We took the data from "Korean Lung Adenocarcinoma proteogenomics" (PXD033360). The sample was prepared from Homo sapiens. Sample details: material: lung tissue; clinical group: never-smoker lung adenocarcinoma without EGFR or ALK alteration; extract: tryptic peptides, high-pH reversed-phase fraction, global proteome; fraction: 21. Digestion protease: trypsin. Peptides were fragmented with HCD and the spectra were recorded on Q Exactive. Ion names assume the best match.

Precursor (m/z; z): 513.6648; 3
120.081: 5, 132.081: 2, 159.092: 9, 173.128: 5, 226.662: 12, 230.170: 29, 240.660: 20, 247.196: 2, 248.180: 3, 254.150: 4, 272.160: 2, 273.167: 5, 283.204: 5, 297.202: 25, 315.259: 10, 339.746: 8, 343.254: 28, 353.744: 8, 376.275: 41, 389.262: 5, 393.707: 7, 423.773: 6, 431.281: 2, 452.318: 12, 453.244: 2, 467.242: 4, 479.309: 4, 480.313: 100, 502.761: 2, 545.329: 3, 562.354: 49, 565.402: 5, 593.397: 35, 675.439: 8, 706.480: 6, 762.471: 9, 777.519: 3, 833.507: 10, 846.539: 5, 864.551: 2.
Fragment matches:
W immonium	159.092
intact tag	230.170
b2^2	240.660
internal-LAS-H2O	254.150
internal-LAS	272.160
y2-NH3^2	273.167
b3^2	297.202
a1	315.259
b1	343.254
b4^2	353.744
y1	376.275
b5^2	389.262
b6-H2O^2	423.773
a2	452.318
b2	480.313
y2-NH3	545.329
y2	562.354
a3	565.402
b3	593.397
y3	675.439
b4	706.480
y4	762.471
b5	777.519
y5	833.507
b6-H2O	846.539
b6	864.551
Hits:
1) [TMT6plex]-LHLLASLWK[TMT6plex] - 99%
Modifications: a TMT 6/10/11-plex tag on the N-terminus and a TMT 6/10/11-plex tag on K9
Elemental formula: C69[13C]8H125N15[15N]2O15
Monoisotopic mass: 1537.9750 Da
Error: -1.6 ppm
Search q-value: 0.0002
From protein: 3'-5' exoribonuclease HELZ2 (HELZ2, Q9BYK8)
Location: 1843-1851
Measured neutral mass: 1537.973 Da
Order taken from the database: none